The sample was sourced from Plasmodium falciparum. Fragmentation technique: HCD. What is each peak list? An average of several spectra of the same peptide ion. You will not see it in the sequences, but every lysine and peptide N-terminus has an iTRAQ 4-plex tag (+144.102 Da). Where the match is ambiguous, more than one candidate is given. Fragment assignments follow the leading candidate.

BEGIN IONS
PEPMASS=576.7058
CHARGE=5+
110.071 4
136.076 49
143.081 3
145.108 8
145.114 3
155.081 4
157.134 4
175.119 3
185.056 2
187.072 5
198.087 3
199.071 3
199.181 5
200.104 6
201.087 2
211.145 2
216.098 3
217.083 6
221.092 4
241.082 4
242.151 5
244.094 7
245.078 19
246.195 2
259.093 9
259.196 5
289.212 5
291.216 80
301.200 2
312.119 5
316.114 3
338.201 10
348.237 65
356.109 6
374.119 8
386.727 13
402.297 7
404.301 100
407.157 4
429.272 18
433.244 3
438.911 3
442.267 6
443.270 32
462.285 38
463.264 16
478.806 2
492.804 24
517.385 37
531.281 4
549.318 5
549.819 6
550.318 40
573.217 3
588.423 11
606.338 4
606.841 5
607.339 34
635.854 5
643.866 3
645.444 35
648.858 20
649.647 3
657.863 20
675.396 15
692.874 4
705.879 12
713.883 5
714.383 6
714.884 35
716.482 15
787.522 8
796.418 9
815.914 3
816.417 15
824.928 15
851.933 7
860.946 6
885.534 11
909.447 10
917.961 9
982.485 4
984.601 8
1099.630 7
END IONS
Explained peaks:
  136.076 immonium Y
  143.081 internal AA
  145.108 whole tag
  187.072 internal AD
  198.087 internal NT-H2O
  200.104 internal AAG
  201.087 internal EA
  211.145 internal PI
  216.098 internal NT
  217.083 internal DE-CO
  221.092 internal YG
  241.082 internal EE-H2O
  242.151 internal GAL
  244.094 internal GAD
  245.078 internal DE
  259.093 internal EE
  259.196 y3²⁺
  291.216 y1
  316.114 internal ADE
  338.201 b3²⁺
  356.109 internal DEE-H2O
  374.119 internal DEE
  386.727 b4²⁺
  404.301 y2
  407.157 internal YGAD
  443.270 b5²⁺
  492.804 b6²⁺
  517.385 y3
  550.318 b7²⁺
  588.423 y4
  607.339 b8²⁺
  645.444 y5
  648.858 b9-H2O²⁺
  657.863 b9²⁺
  675.396 b3
  705.879 b10-H2O²⁺
  714.884 b10²⁺
  716.482 y6
  787.522 y7
  796.418 b11²⁺
  816.417 b12-NH3²⁺
  824.928 b12²⁺
  851.933 b13-NH3²⁺
  885.534 b5
  909.447 b14-NH3²⁺
  917.961 b14²⁺
  982.485 b15²⁺
  984.601 b6
  1099.630 b7
Putative peptide: EKEPIVDNTNYGADEEAAGALLK
Certainty: 99%
Other candidates: none
Modified residues: only the fixed ones; Theoretical neutral mass: 2878.4926 Da; Intensity explained: 75%; Backbone bonds with an ion: 19 of 22; Order not shown by the fragments: E1-E3, A13-D14